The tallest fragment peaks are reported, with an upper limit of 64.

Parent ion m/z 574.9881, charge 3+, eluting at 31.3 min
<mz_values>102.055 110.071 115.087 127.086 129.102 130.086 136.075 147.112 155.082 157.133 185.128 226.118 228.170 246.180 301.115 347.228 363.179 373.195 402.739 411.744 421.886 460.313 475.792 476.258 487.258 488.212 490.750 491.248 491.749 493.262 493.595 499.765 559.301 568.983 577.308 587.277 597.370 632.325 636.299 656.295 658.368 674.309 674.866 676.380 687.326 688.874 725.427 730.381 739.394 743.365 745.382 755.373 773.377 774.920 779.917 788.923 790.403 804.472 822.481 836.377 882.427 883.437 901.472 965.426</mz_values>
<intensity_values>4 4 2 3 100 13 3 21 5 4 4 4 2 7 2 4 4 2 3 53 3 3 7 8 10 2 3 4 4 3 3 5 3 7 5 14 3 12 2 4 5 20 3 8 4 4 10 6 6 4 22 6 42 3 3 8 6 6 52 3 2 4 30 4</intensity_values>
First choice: VSREDSVKPGAHLTVK
Match confidence: 99%
Mods: none
Error: +0.0 ppm
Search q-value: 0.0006
From protein: Heterogeneous nuclear ribonucleoprotein A3 (HNRNPA3, P51991)
Species: Homo sapiens
Observed mass: 1721.942 Da
Specificity: one end was not made by the enzyme
Stretches of unproven order: V1-D5, G10-A11
Peaks accounted for:
102.055 imm(E)
110.071 imm(H)
127.086 internal-PG-CO
129.102 y1-H2O
130.086 y1-NH3
147.112 y1
155.082 internal-PG
226.118 internal-PGA
228.170 y2-H2O
246.180 y2
347.228 y3
363.179 internal-PGAH
402.739 y8-H2O++
411.744 y8++
460.313 y4
475.792 y9++
476.258 internal-PGAHL
488.212 internal-SRED
491.248 b9-NH3++
491.749 b9-NH3++ isotope
499.765 b9++
568.983 precursor-H2O+++
577.308 internal-PGAHLT
587.277 b5
597.370 y5
632.325 b12++
656.295 b6-H2O
674.309 b6
725.427 y7
730.381 b14-H2O++
739.394 b14++
745.382 a7
755.373 b7-H2O
773.377 b7
779.917 b15-H2O++
788.923 b15++
804.472 y8-H2O
822.481 y8
901.472 b8

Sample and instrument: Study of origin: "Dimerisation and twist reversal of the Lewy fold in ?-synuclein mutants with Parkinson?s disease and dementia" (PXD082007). Sample from Homo sapiens. Proteolysis was carried out with trypsin. The fragmentation method was HCD.